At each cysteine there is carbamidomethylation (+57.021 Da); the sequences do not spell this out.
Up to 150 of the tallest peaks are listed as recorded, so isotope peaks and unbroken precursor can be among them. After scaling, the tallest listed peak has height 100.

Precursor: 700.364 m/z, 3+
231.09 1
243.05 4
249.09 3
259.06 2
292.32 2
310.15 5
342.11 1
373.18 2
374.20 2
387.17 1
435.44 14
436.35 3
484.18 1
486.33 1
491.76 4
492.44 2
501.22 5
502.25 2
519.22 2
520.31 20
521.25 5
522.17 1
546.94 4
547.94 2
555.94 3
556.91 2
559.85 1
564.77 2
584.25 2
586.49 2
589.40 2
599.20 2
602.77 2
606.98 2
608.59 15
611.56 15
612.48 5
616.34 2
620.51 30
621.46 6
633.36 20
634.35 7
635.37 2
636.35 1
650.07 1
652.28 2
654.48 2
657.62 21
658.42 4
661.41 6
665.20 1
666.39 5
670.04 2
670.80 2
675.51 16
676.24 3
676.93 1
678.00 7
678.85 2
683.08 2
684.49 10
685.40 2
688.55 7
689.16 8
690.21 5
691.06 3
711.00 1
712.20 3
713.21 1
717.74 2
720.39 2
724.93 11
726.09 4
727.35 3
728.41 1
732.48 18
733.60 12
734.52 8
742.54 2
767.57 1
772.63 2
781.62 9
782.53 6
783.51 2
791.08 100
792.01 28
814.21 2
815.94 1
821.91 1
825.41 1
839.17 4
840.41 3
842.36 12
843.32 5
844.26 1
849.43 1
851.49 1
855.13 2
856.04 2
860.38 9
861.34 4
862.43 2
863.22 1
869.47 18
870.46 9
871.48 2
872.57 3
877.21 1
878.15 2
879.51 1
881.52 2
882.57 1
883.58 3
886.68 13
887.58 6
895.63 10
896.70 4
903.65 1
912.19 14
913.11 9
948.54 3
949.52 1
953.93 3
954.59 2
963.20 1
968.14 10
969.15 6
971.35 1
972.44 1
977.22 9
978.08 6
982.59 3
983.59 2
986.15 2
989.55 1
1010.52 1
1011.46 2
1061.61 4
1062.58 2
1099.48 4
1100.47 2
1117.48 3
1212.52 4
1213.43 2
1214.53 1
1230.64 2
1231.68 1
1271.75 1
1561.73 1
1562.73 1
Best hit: EFGGKPEDEQLHVLPLYK [very strong]
Formula: C97H147N23O29; Theoretical neutral mass: 2098.0735 Da; Explained intensity: 62%; Cleavages seen: 15 of 17; Protein match: Methylcytosine dioxygenase TET2 (TET2, Q6N021); Residues: 1405-1422; Observed mass: 2098.070 Da; Stretches of unproven order: P6-E7, P15-L16
Explained peaks:
mz,ion
249.09,a2
259.06,b2-H2O
310.15,y2
435.44,y7 2+
491.76,y8 2+
501.22,b5-H2O
519.22,b5
520.31,y4
521.25,y4 iso1
555.94,y9 2+
608.59,y16 3+
611.56,y10-H2O 2+
620.51,y10 2+
633.36,y5
634.35,y5 iso1
657.62,y17 3+
675.51,b12-H2O 2+
678.00,y11 2+
684.49,b12 2+
724.93,b13-H2O 2+
727.35,b7-H2O
728.41,b7-H2O iso1
732.48,y6
781.62,b14-H2O 2+
791.08,y13 2+
842.36,b8-H2O
855.13,y14 2+
860.38,b8
861.34,b8 iso1
869.47,y7
870.46,y7 iso1
883.58,y15 2+
886.68,b16-H2O 2+
895.63,b16 2+
912.19,y16 2+
968.14,b17-H2O 2+
977.22,b17 2+
982.59,y8
983.59,y8 iso1
1099.48,b10-H2O
1117.48,b10
1212.52,b11-H2O
1213.43,b11-H2O iso1

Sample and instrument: Enzymatic digestion was performed using trypsin. Instrument = LTQ Orbitrap Elite; fragmentation = CID. Fragment tolerance: 0.5 m/z.